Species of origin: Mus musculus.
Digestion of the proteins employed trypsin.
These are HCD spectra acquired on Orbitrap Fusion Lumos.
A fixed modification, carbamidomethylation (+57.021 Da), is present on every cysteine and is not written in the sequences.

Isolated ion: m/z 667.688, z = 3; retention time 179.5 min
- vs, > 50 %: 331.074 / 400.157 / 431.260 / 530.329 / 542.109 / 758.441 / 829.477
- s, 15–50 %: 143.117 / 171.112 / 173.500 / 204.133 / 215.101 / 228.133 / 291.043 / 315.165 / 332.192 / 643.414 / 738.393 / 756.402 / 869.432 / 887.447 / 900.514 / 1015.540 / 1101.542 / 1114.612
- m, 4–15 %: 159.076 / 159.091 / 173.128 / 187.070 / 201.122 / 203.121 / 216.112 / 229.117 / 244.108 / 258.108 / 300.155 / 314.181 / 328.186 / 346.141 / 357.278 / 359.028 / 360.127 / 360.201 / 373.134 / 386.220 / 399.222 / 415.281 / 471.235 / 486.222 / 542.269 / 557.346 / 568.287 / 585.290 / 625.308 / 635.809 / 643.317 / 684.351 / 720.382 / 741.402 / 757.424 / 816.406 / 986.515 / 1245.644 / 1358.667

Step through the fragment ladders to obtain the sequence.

Taking the precursor at m/z 667.688 with its charge of 3+, we get a neutral mass of 2000.042 Da.

For the y series, read from the C-terminus and start from water plus a proton (19.018):
y2 204.133: +185.115 = possibly G + K (order not shown)
y3 332.192: +128.059 = Q
y4 431.260: +99.068 = V
y5 530.329: +99.069 = V
y6 643.414: +113.085 = L/I
y7 758.441: +115.027 = D
y8 829.477: +71.036 = A
y9 900.514: +71.037 = A
y10 1015.540: +115.026 = D
y11 1114.612: +99.072 = V
y12 1245.644: +131.032 = M
From the last y ion up to MH+: 755.41 = an unassigned stretch

The b series is read from the N-terminus and starts from a proton (1.007):
b2 171.112: +170.105 = possibly A + V, or G + L/I (order not shown)
b3 228.133: +57.021 = G
b5 471.235: +243.102 = possibly D + K, or D + Q, or E + N, or G + W (order not shown)
b6 542.269: +71.034 = A
b7 643.317: +101.048 = T
b8 756.402: +113.085 = L/I
b9 887.447: +131.045 = M
b10 986.515: +99.068 = V
b11 1101.542: +115.027 = D

Combined: {170.105}G{243.102}ATLMVDAADLVVQ{185.115}. These steps give only the mass of each gap. Read L as L or I.

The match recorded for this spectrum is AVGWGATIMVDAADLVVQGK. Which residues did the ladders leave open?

AV accounts for the 170.105 gap (calc. 170.106).
WG accounts for the 243.102 gap (calc. 243.101).
GK accounts for the 185.115 gap (calc. 185.116).
Peptide mass: 2000.040 Da (calculated).

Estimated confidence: 0.99
Matched peaks:
ion	m/z
a2	143.117
int. DA-CO	159.076
immonium W	159.091
b2	171.112
int. DA	187.070
int. DL-CO	201.122
y2	204.133
int. VD	215.101
int. GW-CO	216.112
b3	228.133
int. DL	229.117
int. GW	244.108
int. DAA	258.108
int. ADL	300.155
y3-H2O	314.181
y3-NH3	315.165
int. DLV	328.186
y3	332.192
int. MVD	346.141
int. DAAD	373.134
int. ADLV	399.222
y4	431.260
b5	471.235
y5	530.329
b6	542.269
b7-H2O	625.308
b7	643.317
y6	643.414
b8-H2O	738.393
y7-NH3	741.402
b8	756.402
y7	758.441
y8	829.477
b9-H2O	869.432
b9	887.447
y9	900.514
b10	986.515
y10	1015.540
b11	1101.542
y11	1114.612
y12	1245.644